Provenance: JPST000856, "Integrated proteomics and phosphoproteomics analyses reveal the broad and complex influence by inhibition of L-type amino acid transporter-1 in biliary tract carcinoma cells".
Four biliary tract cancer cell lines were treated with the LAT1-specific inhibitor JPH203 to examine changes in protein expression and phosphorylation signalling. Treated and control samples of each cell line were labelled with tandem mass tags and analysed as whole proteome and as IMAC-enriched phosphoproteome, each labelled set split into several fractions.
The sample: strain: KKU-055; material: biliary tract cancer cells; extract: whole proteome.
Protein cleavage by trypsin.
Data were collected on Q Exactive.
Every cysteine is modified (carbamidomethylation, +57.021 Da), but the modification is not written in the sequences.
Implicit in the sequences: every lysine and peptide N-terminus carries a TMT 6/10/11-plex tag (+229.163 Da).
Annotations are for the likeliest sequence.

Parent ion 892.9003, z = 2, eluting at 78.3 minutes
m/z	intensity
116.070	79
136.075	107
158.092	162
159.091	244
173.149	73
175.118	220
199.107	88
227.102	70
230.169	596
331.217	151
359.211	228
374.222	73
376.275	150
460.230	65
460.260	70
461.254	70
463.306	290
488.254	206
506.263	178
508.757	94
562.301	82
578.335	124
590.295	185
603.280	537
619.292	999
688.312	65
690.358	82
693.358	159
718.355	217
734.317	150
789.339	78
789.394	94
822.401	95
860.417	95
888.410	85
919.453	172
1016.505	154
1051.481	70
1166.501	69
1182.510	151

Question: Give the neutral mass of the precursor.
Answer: The m/z less the proton mass (1.00728), all multiplied by 2, is 1783.786 Da.

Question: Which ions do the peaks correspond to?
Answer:
175.118,y1+ +R
619.292,y6+
734.317,y7+ +N[+0.9840]
1182.510,y11+
359.211,b1+ +E
488.254,b2+ +E
603.280,b3+ +N[+0.9840]
789.339,b5+ +EG
888.410,b6+ +V
1051.481,b7+ +Y
1166.501,b8+ +N[+0.9840]
158.092,y1-NH3+
331.217,a1+
460.260,a2+
860.417,a6+
136.075,Imm-Y
159.091,Imm-W
230.169,cleaved tag

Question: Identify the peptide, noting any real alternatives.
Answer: EEN[+0.9840]EGVYN[+0.9840]GSWGGR (confidence 0.99)

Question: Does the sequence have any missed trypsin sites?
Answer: Missed cleavages: none.

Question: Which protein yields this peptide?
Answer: Alpha-aminoadipic semialdehyde dehydrogenase (ALDH7A1, P49419), residues 49 to 62.

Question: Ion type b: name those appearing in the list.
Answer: b1, b2, b3, b5, b6, b7 and b8.